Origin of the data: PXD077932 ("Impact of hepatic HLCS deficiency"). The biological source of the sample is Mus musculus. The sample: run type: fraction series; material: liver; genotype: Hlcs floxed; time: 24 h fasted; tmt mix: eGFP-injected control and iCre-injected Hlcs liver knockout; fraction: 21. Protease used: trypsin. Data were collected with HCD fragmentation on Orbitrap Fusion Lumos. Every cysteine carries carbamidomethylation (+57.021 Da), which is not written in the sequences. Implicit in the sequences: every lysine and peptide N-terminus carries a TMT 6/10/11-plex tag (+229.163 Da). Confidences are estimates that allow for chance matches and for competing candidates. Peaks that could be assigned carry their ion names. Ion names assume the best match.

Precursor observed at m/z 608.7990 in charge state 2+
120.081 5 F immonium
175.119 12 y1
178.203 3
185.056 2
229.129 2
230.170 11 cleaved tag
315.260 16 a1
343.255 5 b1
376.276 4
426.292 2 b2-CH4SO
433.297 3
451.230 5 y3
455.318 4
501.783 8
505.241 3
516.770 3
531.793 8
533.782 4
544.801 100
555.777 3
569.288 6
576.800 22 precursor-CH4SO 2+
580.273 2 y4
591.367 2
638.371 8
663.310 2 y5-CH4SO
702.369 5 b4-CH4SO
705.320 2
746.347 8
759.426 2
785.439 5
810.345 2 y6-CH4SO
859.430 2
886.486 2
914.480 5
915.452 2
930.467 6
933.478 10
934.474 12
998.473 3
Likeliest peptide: IM(ox)M(ox)EFER
Probability: 90%
Modified residues: oxidation on M2 and oxidation on M3; Theoretical neutral mass: 1215.5831 Da; Error: +0.3 ppm; Matched intensity: 28%; Bond coverage: 4 of 6; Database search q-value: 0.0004; Taxon: Mus musculus; Order not fixed by the main ion series: F5-E6